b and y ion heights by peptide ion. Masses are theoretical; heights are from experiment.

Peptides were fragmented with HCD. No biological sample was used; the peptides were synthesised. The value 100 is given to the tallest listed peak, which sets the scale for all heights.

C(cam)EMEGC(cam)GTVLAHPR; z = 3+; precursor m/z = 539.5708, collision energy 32
175.12,58 <y1>
205.12,13 <y3(2+)>
240.64,10 <y4(2+)>
272.17,76 <y2>
290.08,65 <b2>
297.18,23 <y5(2+)>
346.71,11 <y6(2+)>
409.23,45 <y3>
421.12,26 <b3>
425.75,14 <y8(2+)>
480.27,75 <y4>
505.76,5 <y9(2+)>
534.27,12 <y10(2+)>
550.16,8 <b4>
593.35,100 <y5>
598.80,6 <y11(2+)>
607.19,3 <b5>
664.32,8 <y12(2+)>
692.42,36 <y6>
728.84,2 <y13(2+)>
767.22,1 <b6>
793.47,11 <y7>
824.24,3 <b7>
850.49,32 <y8>
925.28,3 <b8>
1010.52,3 <y9>
1024.35,1 <b9>
1067.54,16 <y10>
1137.44,2 <b10>
1196.58,7 <y11>

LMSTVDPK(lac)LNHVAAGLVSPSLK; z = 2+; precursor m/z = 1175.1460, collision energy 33
147.11,16 <y1>
245.13,29 <b2>
260.20,21 <y2>
332.16,11 <b3>
347.23,14 <y3>
444.28,100 <y4>
531.31,65 <y5>
630.38,16 <y6>
647.31,10 <b6>
743.47,9 <y7>
800.49,24 <y8>
803.47,8 <y15(2+)>
852.00,79 <y16(2+)>
871.52,19 <y9>
909.51,11 <y17(2+)>
942.56,42 <y10>
1041.63,28 <y11>
1178.69,24 <y12>
1292.73,26 <y13>
1308.66,15 <b11>
1405.82,19 <y14>
1407.73,9 <b12>
1478.77,13 <b13>
1702.98,32 <y16>
1818.01,19 <y17>

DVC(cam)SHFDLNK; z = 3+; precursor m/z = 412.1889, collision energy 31
147.11,100 <y1>
215.10,15 <b2>
261.16,11 <y2>
318.67,3 <y5(2+)>
374.24,48 <y3>
387.20,17 <y6(2+)>
430.72,14 <y7(2+)>
489.27,10 <y4>
510.73,54 <y8(2+)>
560.27,3 <y9(2+)>
636.34,7 <y5>
773.39,2 <y6>
860.43,3 <y7>

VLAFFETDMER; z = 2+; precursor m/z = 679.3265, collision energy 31
175.12,26 <y1>
213.16,100 <b2>
284.20,41 <b3>
304.16,2 <y2>
431.27,8 <b4>
435.20,26 <y3>
464.20,2 <y7(2+)>
537.73,2 <y8(2+)>
550.23,10 <y4>
573.25,1 <y9(2+)>
578.33,1 <b5>
629.79,1 <y10(2+)>
651.28,30 <y5>
780.32,39 <y6>
808.42,3 <b7>
923.45,1 <b8>
927.39,77 <y7>
1074.46,49 <y8>
1145.49,72 <y9>
1258.58,9 <y10>

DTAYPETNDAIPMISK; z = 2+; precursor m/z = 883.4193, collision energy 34
147.11,15 <y1>
217.08,12 <b2>
234.14,21 <y2>
288.12,29 <b3>
347.23,13 <y3>
478.27,4 <y4>
575.32,100 <y5>
658.33,6 <y12(2+)>
688.41,5 <y6>
759.44,6 <y7>
874.47,6 <y8>
988.51,7 <y9>
1089.56,13 <y10>
1315.66,24 <y12>

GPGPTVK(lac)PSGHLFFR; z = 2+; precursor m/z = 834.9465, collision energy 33
155.08,7 <b2>
175.12,8 <y1>
212.10,4 <b3>
309.16,2 <b4>
322.19,3 <y2>
355.20,2 <b7(2+)>
410.20,2 <b5>
447.24,2 <b9(2+)>
469.26,5 <y3>
480.76,3 <y8(2+)>
509.27,4 <b6>
582.34,3 <y4>
709.39,3 <b7>
719.40,2 <y5>
729.40,2 <y12(2+)>
776.42,2 <y6>
806.44,2 <y14(2+)>
806.44,2 <b8>
863.45,5 <y7>
960.51,100 <y8>
1087.55,2 <b11>
1160.62,41 <y9>
1259.69,14 <y10>
1360.74,5 <y11>
1457.79,6 <y12>
1514.81,14 <y13>

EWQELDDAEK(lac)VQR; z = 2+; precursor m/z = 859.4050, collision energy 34
175.12,62 <y1>
303.18,35 <y2>
316.13,17 <b2>
402.25,34 <y3>
444.19,18 <b3>
573.23,8 <b4>
602.36,40 <y4>
731.40,30 <y5>
802.44,43 <y6>
917.47,55 <y7>
1032.50,100 <y8>
1145.58,52 <y9>
1274.62,43 <y10>
1402.68,12 <y11>

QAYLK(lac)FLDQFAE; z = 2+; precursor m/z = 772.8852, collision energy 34
148.06,88 <y1>
200.10,38 <b2>
219.10,100 <y2>
363.17,78 <b3>
366.17,11 <y3>
476.25,39 <b4>
590.31,10 <b9(2+)>
676.37,61 <b5>
823.43,78 <b6>
936.52,24 <b7>
1051.55,17 <b8>
1179.60,17 <b9>

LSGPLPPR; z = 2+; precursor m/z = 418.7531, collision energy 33
175.12,48 <y1>
201.12,15 <b2>
258.14,2 <b3>
272.17,5 <y2>
290.18,10 <y5(2+)>
318.70,1 <y6(2+)>
355.20,3 <b4>
369.22,100 <y3>
482.31,21 <y4>
579.36,19 <y5>
636.38,52 <y6>
723.41,59 <y7>

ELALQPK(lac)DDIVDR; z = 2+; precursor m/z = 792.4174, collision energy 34
175.12,14 <y1>
243.13,15 <b2>
290.15,2 <y2>
314.17,26 <b3>
389.21,3 <y3>
427.26,4 <b4>
466.74,1 <y7(2+)>
502.30,9 <y4>
515.26,14 <y8(2+)>
555.31,1 <b5>
617.33,8 <y5>
732.35,6 <y6>
932.47,4 <y7>
1029.52,100 <y8>
1157.58,13 <y9>
1270.66,7 <y10>
1341.70,5 <y11>

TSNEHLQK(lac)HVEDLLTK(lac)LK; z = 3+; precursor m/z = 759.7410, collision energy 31
147.11,70 <y1>
189.09,28 <b2>
260.20,40 <y2>
303.13,23 <b3>
432.17,12 <b4>
460.31,41 <y3>
505.75,14 <b8(2+)>
561.36,51 <y4>
569.23,26 <b5>
574.28,100 <b9(2+)>
623.81,33 <b10(2+)>
634.37,18 <y10(2+)>
674.44,31 <y5>
682.32,35 <b6>
688.33,31 <b11(2+)>
734.42,13 <y11(2+)>
745.85,54 <b12(2+)>
787.53,27 <y6>
798.45,17 <y12(2+)>
802.39,76 <b13(2+)>
855.00,39 <y13(2+)>
858.93,32 <b14(2+)>
902.56,43 <y7>
909.46,5 <b15(2+)>
923.53,30 <y14(2+)>
988.05,8 <y15(2+)>
1009.51,10 <b16(2+)>
1010.49,63 <b8>
1031.60,73 <y8>
1045.07,10 <y16(2+)>
1066.06,4 <b17(2+)>
1088.58,3 <y17(2+)>
1130.67,58 <y9>
1147.55,6 <b9>
1267.73,16 <y10>
1375.66,7 <b11>
1467.84,5 <y11>
1595.90,1 <y12>
1603.77,1 <b13>
1817.90,1 <b15>

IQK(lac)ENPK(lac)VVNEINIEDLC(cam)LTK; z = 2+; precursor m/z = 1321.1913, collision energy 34
147.11,43 <y1>
242.15,40 <b2>
442.27,100 <b3>
571.31,54 <b4>
1081.59,64 <b8>